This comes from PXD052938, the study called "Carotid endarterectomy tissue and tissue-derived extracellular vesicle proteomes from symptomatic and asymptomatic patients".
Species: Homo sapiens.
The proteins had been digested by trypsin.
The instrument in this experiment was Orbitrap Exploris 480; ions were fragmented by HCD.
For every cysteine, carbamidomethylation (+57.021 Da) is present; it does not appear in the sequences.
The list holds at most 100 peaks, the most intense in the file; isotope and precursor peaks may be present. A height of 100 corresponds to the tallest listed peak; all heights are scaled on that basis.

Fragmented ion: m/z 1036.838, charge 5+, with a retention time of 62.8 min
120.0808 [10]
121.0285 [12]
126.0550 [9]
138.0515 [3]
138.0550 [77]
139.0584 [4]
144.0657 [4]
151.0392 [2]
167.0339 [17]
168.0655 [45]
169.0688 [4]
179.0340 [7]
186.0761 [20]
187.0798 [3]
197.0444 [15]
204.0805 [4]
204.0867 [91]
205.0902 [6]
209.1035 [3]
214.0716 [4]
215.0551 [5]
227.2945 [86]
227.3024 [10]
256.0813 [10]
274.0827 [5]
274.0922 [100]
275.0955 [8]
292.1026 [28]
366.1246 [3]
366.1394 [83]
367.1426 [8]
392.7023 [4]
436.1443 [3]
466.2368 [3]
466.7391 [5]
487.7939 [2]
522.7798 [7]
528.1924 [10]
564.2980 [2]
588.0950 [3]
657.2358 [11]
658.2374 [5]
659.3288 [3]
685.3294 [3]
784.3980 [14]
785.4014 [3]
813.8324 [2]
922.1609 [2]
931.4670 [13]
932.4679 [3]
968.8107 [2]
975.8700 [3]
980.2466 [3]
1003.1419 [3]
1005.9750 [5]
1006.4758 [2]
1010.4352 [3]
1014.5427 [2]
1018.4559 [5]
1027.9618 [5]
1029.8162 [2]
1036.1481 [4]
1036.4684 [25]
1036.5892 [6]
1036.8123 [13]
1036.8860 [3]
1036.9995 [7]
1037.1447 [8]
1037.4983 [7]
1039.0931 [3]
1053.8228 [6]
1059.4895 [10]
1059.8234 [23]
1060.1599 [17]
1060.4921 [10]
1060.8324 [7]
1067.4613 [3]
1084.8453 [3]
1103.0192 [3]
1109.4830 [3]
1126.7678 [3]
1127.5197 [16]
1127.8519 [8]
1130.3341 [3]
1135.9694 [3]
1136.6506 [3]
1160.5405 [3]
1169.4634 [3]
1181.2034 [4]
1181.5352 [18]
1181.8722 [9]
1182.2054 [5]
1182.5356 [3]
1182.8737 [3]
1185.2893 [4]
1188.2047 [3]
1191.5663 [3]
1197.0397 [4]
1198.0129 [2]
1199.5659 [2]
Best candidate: HAELSFVFLTDGVTGN(HexNAc4Hex5NeuAc2)DSLHESAHSM(ox)R as its M+2 isotope, probability 90%
Modifications: an N-glycan of composition HexNAc4Hex5NeuAc2 on N16 and oxidation on M26
Chemical formula: C211H329N43O105S
Intensity explained: 63%
Cleavages seen: 6 of 26
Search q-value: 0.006
Protein: Collagen alpha-2(VI) chain (COL6A2, P12110)
Residues: 939-965
Measured neutral mass: 5179.154 Da (M+2 peak)
Peak annotations:
274.0922 ox NeuAc-H2O
204.0867 ox HexNAc
366.1394 ox HexHexNAc
138.0550 ox HexNAc fragment
168.0655 ox HexNAc-2H2O
292.1026 ox NeuAc
1059.8234 Y1^3+ isotope
186.0761 ox HexNAc-H2O
1181.5352 Y3^3+ isotope
1060.1599 Y1^3+ 2nd isotope
784.3980 b7
931.4670 b8
657.2358 ox HexHexNAcNeuAc
120.0808 immonium F
1059.4895 Y1^3+
1060.4921 Y1^3+ 3rd isotope
528.1924 ox Hex2HexNAc
1181.8722 Y3^3+ 2nd isotope
367.1426 ox HexHexNAc isotope
275.0955 ox NeuAc-H2O isotope
522.7798 b9^2+
205.0902 ox HexNAc isotope
1182.2054 Y3^3+ 3rd isotope
466.7391 b8^2+ isotope
658.2374 ox HexHexNAcNeuAc isotope
1181.2034 Y3^3+
139.0584 ox HexNAc fragment isotope
169.0688 ox HexNAc-2H2O isotope
392.7023 b7^2+
144.0657 ox HexNAc fragment
785.4014 b7 isotope
209.1035 b2
932.4679 b8 isotope
187.0798 ox HexNAc-H2O isotope
659.3288 b12^2+
685.3294 b6
466.2368 b8^2+
564.2980 b10-H2O^2+